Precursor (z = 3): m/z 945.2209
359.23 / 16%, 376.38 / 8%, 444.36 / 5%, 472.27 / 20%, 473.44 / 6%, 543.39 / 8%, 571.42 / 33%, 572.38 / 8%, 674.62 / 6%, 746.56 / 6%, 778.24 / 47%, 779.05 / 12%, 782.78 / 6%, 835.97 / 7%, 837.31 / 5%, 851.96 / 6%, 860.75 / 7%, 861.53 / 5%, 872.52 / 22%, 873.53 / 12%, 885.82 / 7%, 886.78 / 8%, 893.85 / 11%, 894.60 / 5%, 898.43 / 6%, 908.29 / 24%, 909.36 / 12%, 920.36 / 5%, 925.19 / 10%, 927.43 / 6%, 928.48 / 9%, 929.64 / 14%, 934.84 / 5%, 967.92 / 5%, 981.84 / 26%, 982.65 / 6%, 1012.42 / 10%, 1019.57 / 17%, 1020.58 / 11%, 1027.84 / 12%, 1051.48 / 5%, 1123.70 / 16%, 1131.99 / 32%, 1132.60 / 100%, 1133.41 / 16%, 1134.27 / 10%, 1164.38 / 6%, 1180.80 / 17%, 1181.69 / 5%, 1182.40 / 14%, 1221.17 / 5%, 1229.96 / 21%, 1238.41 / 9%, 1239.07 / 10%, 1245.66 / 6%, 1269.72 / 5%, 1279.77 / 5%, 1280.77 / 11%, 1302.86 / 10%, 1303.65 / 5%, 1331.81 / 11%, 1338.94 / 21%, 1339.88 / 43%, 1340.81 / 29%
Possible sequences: {"(+229.16)-ELVPIAAQLDREHLFPTAQVK(+229.16)": "confident"}
Elemental formula: C124[13C]8H215N31[15N]2O35
Monoisotopic mass: 2832.6267 Da
Error: +5.0 ppm
Explained intensity: 53%
Bonds covered: 10 of 20
Protein: Short-chain specific acyl-CoA dehydrogenase, mitochondrial (Acads, Q07417)
Protein positions: 52-72
Measured neutral mass: 2832.641 Da
Stretches of unproven order: P4-Q8, L9-D10, R11-E12, P16-V20
Assignments:
* 359.23 = b1
* 376.38 = y1
* 444.36 = a2
* 472.27 = b2
* 473.44 = b2 iso1
* 543.39 = a3
* 571.42 = b3
* 572.38 = b3 iso1
* 778.24 = y11 2+
* 851.96 = b13 2+
* 872.52 = y6
* 873.53 = y6 iso1
* 908.29 = b14 2+
* 981.84 = b15 2+
* 1019.57 = y7
* 1020.58 = y7 iso1
* 1051.48 = b8
* 1131.99 = y18 2+
* 1132.60 = y8
* 1133.41 = y8 iso1
* 1229.96 = b20 2+
* 1238.41 = y20 2+
* 1269.72 = y9
* 1279.77 = b10

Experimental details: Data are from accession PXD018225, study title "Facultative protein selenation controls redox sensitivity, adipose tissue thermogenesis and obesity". Taxon: Mus musculus. The enzyme used for digestion was trypsin. Fragmentation by CID; spectra measured on LTQ Orbitrap Velos. Fragment masses are of low resolution, good to about 0.5 m/z.